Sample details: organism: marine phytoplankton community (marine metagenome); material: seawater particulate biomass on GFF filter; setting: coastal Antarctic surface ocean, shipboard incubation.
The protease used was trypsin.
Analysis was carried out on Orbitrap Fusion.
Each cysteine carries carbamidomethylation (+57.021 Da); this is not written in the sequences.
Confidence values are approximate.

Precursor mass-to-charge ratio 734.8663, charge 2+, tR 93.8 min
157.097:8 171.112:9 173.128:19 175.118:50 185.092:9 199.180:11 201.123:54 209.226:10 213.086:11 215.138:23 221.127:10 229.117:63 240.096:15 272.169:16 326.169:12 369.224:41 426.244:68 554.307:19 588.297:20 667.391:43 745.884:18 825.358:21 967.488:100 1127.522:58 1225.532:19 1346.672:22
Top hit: IDLCGNELQGPPR (confidence 0.99)
Monoisotopic mass: 1467.7140 Da; Share of listed intensity explained: 68%; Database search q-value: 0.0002; Residues the ladder does not order: I1-D2, G5-E7
Fragment ions:
  967.488 y9
  426.244 y4
  229.117 b2
  1127.522 y10
  201.123 a2
  175.118 y1
  667.391 y6
  369.224 y3
  554.307 y5
  272.169 y2